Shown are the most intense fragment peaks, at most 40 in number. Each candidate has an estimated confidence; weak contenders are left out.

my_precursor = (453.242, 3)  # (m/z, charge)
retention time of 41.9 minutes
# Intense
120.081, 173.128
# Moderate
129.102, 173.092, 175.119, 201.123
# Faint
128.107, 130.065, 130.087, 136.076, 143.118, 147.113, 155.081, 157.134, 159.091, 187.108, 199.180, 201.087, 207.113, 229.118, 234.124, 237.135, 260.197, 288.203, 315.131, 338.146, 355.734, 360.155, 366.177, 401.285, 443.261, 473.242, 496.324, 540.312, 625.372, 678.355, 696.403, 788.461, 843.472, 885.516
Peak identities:
147.113 → y1 +K
260.197 → y2 +L
496.324 → y4 +HV
625.372 → y5 +E
696.403 → y6 +A
843.472 → y7 +F
201.123 → b2 +SL
129.102 → y1-H2O
130.087 → y1-NH3
173.128 → a2
173.092 → AE-CO internal
201.087 → AE internal
237.135 → HV internal
315.131 → AEN internal
338.146 → AEH internal
366.177 → EHV internal
120.081 → imm. F
Call: SLAENFAEHVLK (prob. 99%)
Formula: C61H96N16O19 | Theoretical neutral mass: 1356.7038 Da | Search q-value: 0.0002 | Protein's organism: Mus musculus

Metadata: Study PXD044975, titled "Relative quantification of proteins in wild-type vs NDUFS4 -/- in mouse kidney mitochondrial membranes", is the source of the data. The material is from Mus musculus. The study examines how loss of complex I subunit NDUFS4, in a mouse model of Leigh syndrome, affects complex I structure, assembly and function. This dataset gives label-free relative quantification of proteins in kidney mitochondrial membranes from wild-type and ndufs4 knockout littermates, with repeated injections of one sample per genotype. Sample details: material: kidney mitochondrial membranes; genotype: wild type; health: healthy; time: age 4-5 weeks. The digestion used trypsin. Note that the data were acquired on Q Exactive HF with HCD fragmentation.